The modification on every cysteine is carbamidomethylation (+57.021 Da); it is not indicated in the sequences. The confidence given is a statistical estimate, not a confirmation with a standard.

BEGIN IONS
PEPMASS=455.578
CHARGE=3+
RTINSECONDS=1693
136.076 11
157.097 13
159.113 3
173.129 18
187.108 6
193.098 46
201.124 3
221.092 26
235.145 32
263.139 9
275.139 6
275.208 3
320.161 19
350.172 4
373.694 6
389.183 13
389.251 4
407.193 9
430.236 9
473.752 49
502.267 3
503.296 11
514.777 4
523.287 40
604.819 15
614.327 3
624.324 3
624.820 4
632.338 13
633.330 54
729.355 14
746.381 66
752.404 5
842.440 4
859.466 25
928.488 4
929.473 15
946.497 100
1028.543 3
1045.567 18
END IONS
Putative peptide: VGYVSINENNKK
Match confidence: 99%
Mods: none | Theoretical neutral mass: 1363.7096 Da | Explained intensity: 96% | Backbone bonds with an ion: 10 of 11 | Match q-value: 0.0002 | Species: Dehalococcoides mccartyi | Measured neutral mass: 1363.712 Da | Residues whose order the peaks leave open: none
What each peak is: 946.497 = y8; 746.381 = y6; 633.330 = y11^2; 473.752 = y8^2; 193.098 = internal-GY-CO; 523.287 = y9^2; 235.145 = internal-YV-CO; 221.092 = internal-GY; 859.466 = y7; 320.161 = b3; 1045.567 = y9; 173.129 = internal-SI-CO; 929.473 = y8-NH3; 604.819 = y10^2; 729.355 = y6-NH3; 157.097 = b2; 632.338 = y5; 136.076 = immonium Y; 503.296 = y4; 407.193 = internal-GYVS; 430.236 = y7^2; 263.139 = internal-YV; 187.108 = internal-VS; 373.694 = y6^2; 389.251 = y3; 350.172 = internal-YVS; 624.820 = y11-NH3^2; 842.440 = y7-NH3; 928.488 = y8-H2O; 514.777 = y9-NH3^2; 201.124 = internal-SI; 614.327 = y5-H2O; 275.208 = y2; 624.324 = y11-H2O^2; 159.113 = internal-VS-CO; 1028.543 = y9-NH3

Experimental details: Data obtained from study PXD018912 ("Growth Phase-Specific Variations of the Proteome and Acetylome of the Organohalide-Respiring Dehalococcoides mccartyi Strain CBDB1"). Species sampled: Dehalococcoides mccartyi CBDB1. Urea lysis with freeze/thaw and sonication, DTT/IAA, trypsin digestion, C18 desalting; acetyl-lysine peptides enriched with PTMScan antibody beads; nanoLC C18 100 min gradient, Orbitrap Fusion or Q Exactive HF, HCD data-dependent acquisition. The sample: strain: CBDB1; material: cells; medium: carbonate-buffered synthetic medium with acetate, hydrogen and 1,2,3-trichlorobenzene. Protease used: trypsin.